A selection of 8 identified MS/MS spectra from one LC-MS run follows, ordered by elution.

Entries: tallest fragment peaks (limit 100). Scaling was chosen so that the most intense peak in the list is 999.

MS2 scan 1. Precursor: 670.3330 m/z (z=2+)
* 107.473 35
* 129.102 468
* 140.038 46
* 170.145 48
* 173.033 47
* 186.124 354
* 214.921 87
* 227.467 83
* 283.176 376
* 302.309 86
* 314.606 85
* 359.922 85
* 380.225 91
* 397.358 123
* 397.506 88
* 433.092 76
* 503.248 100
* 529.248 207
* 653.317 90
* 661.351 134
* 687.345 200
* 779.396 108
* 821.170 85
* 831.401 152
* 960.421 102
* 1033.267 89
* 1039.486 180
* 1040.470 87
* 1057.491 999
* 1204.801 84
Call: PGKPEGSPSQGGNK
Confidence: 90%
Other possibilities: nothing close
Precursor mass error: -1.0 ppm
Explained intensity: 71%
Bond coverage: 5 of 13
Fragment matches:
ion	m/z
y5	503.248
y7	687.345
y9	831.401
y10	960.421
y11	1057.491
y11++	529.248
b3	283.176
b4	380.225
b7	653.317
y1-H2O	129.102
y11-H2O	1039.486
y11-NH3	1040.470
GK internal	186.124

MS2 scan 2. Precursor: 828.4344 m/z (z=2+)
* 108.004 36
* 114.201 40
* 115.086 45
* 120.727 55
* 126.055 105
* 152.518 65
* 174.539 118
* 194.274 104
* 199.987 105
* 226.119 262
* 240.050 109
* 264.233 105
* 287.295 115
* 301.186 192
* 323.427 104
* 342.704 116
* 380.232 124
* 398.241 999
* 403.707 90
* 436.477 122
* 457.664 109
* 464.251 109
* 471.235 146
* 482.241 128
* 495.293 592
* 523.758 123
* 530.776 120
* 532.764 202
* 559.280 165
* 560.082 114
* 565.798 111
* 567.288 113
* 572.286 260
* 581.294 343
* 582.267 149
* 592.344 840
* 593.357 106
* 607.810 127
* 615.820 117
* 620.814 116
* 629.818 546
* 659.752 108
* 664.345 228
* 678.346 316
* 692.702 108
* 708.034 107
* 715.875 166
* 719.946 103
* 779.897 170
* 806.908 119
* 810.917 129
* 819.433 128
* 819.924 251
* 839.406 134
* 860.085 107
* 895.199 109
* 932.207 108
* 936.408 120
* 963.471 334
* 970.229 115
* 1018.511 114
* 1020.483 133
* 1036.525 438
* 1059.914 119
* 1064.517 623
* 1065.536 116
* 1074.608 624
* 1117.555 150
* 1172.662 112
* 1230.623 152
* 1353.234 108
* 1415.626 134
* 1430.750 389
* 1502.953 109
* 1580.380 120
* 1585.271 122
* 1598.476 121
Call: PQGGNQPQRTPPPPGK
Confidence: 99%
Other possibilities: nothing close
Precursor mass error: +0.2 ppm
Explained intensity: 58%
Bond coverage: 8 of 15
Fragment matches:
ion	m/z
y3	301.186
y4	398.241
y5	495.293
y6	592.344
y10	1074.608
y14	1430.750
y14++	715.875
y15++	779.897
b2	226.119
b6	582.267
b9	963.471
b9++	482.241
b10	1064.517
b10++	532.764
b11++	581.294
b12++	629.818
b13++	678.346
y4-H2O	380.232
b10-H2O++	523.758
b11-H2O++	572.286
b12-H2O++	620.814
a10	1036.525
parent-H2O++	819.433
parent-NH3++	819.924

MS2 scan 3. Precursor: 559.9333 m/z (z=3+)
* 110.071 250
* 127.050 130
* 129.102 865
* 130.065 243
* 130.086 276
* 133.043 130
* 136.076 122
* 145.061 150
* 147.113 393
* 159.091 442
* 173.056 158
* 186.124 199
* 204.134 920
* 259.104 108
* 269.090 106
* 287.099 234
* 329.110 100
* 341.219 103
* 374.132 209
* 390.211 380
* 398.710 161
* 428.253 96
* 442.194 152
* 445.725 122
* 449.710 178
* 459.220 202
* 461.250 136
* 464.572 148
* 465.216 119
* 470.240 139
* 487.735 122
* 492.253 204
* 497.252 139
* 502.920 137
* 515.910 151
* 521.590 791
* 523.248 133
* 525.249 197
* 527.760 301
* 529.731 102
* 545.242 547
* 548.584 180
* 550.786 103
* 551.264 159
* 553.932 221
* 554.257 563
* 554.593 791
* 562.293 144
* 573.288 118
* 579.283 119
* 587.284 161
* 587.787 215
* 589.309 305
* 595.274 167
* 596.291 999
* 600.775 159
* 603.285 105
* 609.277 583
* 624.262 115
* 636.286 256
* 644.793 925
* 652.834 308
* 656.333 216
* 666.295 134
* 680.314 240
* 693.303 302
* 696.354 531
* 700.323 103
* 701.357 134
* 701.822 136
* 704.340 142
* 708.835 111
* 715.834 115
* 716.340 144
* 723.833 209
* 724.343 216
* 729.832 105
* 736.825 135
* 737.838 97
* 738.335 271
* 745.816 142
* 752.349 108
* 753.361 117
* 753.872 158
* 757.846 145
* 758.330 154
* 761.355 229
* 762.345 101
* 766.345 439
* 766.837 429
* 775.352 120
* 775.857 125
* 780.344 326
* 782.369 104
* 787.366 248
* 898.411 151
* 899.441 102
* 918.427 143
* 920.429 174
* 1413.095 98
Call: DGNSLHRHGDQAWGK
Confidence: 99%
Other possibilities: nothing close
Precursor mass error: +0.8 ppm
Explained intensity: 61%
Bond coverage: 14 of 14
Fragment matches:
ion	m/z
y1	147.113
y2	204.134
y3	390.211
y4	461.250
y5	589.309
y6	704.340
y7	761.355
y8	898.411
y8++	449.710
y9++	527.760
y10++	596.291
y11++	652.834
y12++	696.354
y12+++	464.572
y13++	753.361
y14+++	521.590
b2	173.056
b3	287.099
b4	374.132
b6	624.262
b8++	459.220
b9++	487.735
b10++	545.242
b11++	609.277
b12++	644.793
b13++	737.838
b14++	766.345
y1-H2O	129.102
y1-NH3	130.086
y2-H2O	186.124
y10-H2O++	587.284
y10-NH3++	587.787
b3-H2O	269.090
b12-NH3++	636.286
a2	145.061
a3	259.104
parent-H2O+++	553.932
parent-NH3+++	554.257
H immonium	110.071
W immonium	159.091
parent-NH3+++ isotope	554.593

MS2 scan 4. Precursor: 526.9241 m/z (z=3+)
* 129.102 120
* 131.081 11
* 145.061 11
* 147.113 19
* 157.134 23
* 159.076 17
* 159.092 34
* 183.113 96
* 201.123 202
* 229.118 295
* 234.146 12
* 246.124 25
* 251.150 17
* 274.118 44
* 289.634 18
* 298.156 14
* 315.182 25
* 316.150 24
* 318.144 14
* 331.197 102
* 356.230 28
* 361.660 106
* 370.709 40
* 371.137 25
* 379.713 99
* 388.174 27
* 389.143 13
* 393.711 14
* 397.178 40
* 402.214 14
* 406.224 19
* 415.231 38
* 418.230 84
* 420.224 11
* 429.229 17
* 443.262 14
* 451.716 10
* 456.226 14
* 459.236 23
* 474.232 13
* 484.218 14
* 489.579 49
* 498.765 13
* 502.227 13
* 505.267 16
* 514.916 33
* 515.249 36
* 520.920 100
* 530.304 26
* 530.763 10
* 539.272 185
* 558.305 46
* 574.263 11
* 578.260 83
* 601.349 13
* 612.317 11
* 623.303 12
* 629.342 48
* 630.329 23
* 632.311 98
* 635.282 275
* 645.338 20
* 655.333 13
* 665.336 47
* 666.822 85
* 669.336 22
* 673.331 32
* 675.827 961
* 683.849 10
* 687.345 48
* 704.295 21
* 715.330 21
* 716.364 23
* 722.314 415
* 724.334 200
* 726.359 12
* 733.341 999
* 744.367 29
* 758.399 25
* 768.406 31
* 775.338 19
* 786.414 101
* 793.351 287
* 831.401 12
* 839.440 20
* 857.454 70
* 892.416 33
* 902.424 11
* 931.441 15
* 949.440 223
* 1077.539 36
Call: LDSWKGVASGC(+57.02)SPSK
Confidence: 99%
Other possibilities: nothing close
Precursor mass error: -0.2 ppm
Explained intensity: 86%
Bond coverage: 14 of 14
Fragment matches:
ion	m/z
y1	147.113
y2	234.146
y3	331.197
y4	418.230
y5	578.260
y5++	289.634
y6	635.282
y6++	318.144
y7	722.314
y7++	361.660
y8	793.351
y8++	397.178
y9	892.416
y10	949.440
y11	1077.539
y11++	539.272
y12++	632.311
y13++	675.827
y14++	733.341
b2	229.118
b3	316.150
b4	502.227
b5	630.329
b6	687.345
b7	786.414
b7++	393.711
b8	857.454
b8++	429.229
y1-H2O	129.102
y8-H2O	775.338
y8-H2O++	388.174
y11-NH3++	530.763
y12-H2O++	623.303
y13-H2O++	666.822
y14-H2O++	724.334
b4-H2O	484.218
b5-H2O	612.317
b6-H2O	669.336
b7-H2O	768.406
b8-H2O	839.440
b8-H2O++	420.224
a2	201.123
a4	474.232
parent-H2O+++	520.920
AS-CO internal	131.081
SG internal	145.061
AS internal	159.076
SW-CO internal	246.124
SW internal	274.118
WK internal	315.182
KGVA internal	356.230
DSW-H2O internal	371.137
DSW internal	389.143
SWK internal	402.214
SWKG internal	459.236
W immonium	159.092

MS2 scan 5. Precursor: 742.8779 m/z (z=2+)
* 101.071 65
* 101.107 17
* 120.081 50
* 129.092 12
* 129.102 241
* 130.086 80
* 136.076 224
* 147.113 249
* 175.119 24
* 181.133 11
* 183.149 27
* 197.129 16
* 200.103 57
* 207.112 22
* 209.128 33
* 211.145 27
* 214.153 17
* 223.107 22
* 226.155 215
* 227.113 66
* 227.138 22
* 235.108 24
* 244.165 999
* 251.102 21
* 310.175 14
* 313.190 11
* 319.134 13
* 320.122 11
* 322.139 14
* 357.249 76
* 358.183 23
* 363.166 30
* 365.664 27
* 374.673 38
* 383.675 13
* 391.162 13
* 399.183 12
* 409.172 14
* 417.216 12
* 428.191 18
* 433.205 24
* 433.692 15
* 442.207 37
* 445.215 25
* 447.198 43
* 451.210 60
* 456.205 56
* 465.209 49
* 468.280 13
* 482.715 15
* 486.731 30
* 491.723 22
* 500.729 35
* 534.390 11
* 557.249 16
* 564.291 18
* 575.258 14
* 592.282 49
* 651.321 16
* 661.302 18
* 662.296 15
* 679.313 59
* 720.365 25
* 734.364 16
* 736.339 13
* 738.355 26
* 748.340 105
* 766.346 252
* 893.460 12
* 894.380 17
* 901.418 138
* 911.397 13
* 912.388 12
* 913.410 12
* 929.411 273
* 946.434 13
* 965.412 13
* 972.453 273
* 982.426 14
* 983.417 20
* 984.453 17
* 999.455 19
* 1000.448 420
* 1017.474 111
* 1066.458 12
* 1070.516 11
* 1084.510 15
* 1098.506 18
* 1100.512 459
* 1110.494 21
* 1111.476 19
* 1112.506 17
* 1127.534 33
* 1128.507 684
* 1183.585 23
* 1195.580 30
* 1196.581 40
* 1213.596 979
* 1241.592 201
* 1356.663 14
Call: SRNSFSSYAQLPK
Confidence: 99%
Other possibilities: nothing close
Precursor mass error: -0.5 ppm
Explained intensity: 88%
Bond coverage: 10 of 12
Fragment matches:
ion	m/z
y1	147.113
y2	244.165
y3	357.249
y10++	564.291
b3	358.183
b4	445.215
b5	592.282
b6	679.313
b7	766.346
b7++	383.675
b8	929.411
b8++	465.209
b9	1000.448
b9++	500.729
b10	1128.507
b11	1241.592
y1-H2O	129.102
y1-NH3	130.086
y2-H2O	226.155
y2-NH3	227.138
y4-NH3	468.280
b2-NH3	227.113
b4-NH3	428.191
b5-NH3	575.258
b6-H2O	661.302
b6-NH3	662.296
b7-H2O	748.340
b7-H2O++	374.673
b8-H2O	911.397
b8-NH3	912.388
b8-H2O++	456.205
b9-NH3	983.417
b9-H2O++	491.723
b10-H2O	1110.494
b10-NH3	1111.476
a6	651.321
a7	738.355
a8	901.418
a9	972.453
a10	1100.512
a11	1213.596
parent-NH3++	734.364
LP-CO internal	183.149
AQ internal	200.103
SF-CO internal	207.112
LP internal	211.145
SY-CO internal	223.107
SF internal	235.108
SY internal	251.102
AQL internal	313.190
SFS internal	322.139
YAQ internal	363.166
SFSS internal	409.172
Q immonium	101.071
K immonium	101.107
F immonium	120.081
Y immonium	136.076

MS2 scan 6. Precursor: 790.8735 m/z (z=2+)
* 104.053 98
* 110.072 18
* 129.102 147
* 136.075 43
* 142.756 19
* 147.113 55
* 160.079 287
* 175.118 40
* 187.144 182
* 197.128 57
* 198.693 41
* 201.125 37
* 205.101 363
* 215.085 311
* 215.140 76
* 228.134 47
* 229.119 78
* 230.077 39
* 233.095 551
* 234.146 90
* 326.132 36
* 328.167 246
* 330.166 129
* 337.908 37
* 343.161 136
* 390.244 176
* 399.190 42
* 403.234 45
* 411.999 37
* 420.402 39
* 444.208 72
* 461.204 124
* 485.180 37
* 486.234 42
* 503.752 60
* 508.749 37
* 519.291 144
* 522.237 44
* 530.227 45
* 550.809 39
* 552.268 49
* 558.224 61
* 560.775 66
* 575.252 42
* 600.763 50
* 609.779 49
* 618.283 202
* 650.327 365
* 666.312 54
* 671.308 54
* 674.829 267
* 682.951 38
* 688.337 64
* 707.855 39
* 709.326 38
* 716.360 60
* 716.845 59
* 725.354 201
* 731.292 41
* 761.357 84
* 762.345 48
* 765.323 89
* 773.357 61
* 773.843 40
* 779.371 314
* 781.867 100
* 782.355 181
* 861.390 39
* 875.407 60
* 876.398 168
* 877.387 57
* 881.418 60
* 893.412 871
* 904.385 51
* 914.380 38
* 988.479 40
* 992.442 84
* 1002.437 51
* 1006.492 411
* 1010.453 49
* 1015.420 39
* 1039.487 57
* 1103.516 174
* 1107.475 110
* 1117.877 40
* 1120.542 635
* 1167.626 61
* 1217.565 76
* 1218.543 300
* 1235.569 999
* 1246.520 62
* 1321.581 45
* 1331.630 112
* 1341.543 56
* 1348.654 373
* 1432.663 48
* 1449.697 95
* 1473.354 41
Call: MTIDNLNEMERSK
Confidence: 99%
Other possibilities: nothing close
Precursor mass error: -0.6 ppm
Explained intensity: 81%
Bond coverage: 12 of 12
Fragment matches:
ion	m/z
y1	147.113
y2	234.146
y3	390.244
y4	519.291
y5	650.327
y6	779.371
y7	893.412
y8	1006.492
y8++	503.752
y9	1120.542
y9++	560.775
y10	1235.569
y10++	618.283
y11	1348.654
y11++	674.829
y12	1449.697
y12++	725.354
b2	233.095
b4	461.204
b5	575.252
b6	688.337
y1-H2O	129.102
y6-H2O	761.357
y6-NH3	762.345
y7-H2O	875.407
y7-NH3	876.398
y8-H2O	988.479
y9-NH3	1103.516
y9-NH3++	552.268
y10-H2O	1217.565
y10-NH3	1218.543
y10-NH3++	609.779
y11-NH3	1331.630
y11-NH3++	666.312
y12-NH3	1432.663
y12-NH3++	716.845
b2-H2O	215.085
b3-H2O	328.167
b5-NH3	558.224
b6-NH3	671.308
b8-NH3	914.380
a2	205.101
parent-H2O++	781.867
parent-NH3++	782.355
TI-CO internal	187.144
TI-H2O internal	197.128
ID-CO internal	201.125
TI internal	215.140
NL internal	228.134
ID internal	229.119
DN internal	230.077
TID internal	330.166
IDN internal	343.161
TIDN internal	444.208
M immonium	104.053

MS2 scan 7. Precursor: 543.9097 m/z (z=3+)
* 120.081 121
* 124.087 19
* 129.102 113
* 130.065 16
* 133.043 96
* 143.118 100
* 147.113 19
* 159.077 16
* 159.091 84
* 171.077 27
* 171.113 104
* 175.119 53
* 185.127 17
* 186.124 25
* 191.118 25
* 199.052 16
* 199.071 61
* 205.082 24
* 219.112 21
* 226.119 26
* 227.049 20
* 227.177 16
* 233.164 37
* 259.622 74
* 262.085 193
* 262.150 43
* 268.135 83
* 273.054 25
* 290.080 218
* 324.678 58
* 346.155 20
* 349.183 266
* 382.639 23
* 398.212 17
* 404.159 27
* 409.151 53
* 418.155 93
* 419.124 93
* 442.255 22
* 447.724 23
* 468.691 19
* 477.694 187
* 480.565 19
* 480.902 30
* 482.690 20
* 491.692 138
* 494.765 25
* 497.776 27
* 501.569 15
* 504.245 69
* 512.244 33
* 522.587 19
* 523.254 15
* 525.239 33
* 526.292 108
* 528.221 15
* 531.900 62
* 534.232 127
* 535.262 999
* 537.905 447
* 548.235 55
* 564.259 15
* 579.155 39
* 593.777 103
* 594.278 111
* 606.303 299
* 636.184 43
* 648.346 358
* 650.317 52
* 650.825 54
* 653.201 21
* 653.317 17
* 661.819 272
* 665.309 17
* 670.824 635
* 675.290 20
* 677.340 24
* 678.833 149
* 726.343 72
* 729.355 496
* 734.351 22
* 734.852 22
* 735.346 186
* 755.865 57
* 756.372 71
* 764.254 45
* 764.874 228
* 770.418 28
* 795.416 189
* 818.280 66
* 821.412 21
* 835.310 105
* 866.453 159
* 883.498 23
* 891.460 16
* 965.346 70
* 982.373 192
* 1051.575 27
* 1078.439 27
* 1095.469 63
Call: C(+57.02)EEC(+57.02)GKAFIWSSR
Confidence: 99%
Other possibilities: nothing close
Precursor mass error: -0.2 ppm
Explained intensity: 67%
Bond coverage: 12 of 12
Fragment matches:
ion	m/z
y1	175.119
y2	262.150
y3	349.183
y4	535.262
y4++	268.135
y5	648.346
y5++	324.678
y6	795.416
y6++	398.212
y7	866.453
y8++	497.776
y9	1051.575
y9++	526.292
y10++	606.303
y11++	670.824
y12++	735.346
b2	290.080
b3	419.124
b4	579.155
b6++	382.639
b7	835.310
b7++	418.155
b8	982.373
b8++	491.692
b9	1095.469
b9++	548.235
y4-NH3++	259.622
y11-H2O++	661.819
y12-H2O++	726.343
b7-NH3	818.280
b7-H2O++	409.151
b8-NH3	965.346
b8-H2O++	482.690
b9-NH3	1078.439
a1	133.043
a2	262.085
parent-H2O+++	537.905
GK internal	186.124
AF-CO internal	191.118
AF internal	219.112
C(+57.02)GK internal	346.155
F immonium	120.081
W immonium	159.091

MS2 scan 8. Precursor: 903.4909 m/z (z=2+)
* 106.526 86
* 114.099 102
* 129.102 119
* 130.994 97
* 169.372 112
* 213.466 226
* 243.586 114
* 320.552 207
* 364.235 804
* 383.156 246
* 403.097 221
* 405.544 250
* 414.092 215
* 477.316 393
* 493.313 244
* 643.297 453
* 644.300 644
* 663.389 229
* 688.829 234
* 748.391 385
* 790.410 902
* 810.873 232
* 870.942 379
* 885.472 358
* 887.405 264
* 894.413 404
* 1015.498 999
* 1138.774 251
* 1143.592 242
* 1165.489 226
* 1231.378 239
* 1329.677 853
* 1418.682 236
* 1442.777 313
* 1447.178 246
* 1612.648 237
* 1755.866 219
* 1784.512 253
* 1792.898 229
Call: IIHIGEKPPAC(+57.02)LLC(+57.02)GK
Confidence: 90%
Other possibilities: nothing close
Precursor mass error: -1.1 ppm
Explained intensity: 39%
Bond coverage: 5 of 15
Fragment matches:
ion	m/z
y9	1015.498
y10	1143.592
y12	1329.677
y13	1442.777
y14++	790.410
b3	364.235
b4	477.316
b6	663.389
y1-H2O	129.102

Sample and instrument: Recorded for this sample: run type: standard. Fragment ions were generated by HCD. The peptides are synthetic standards.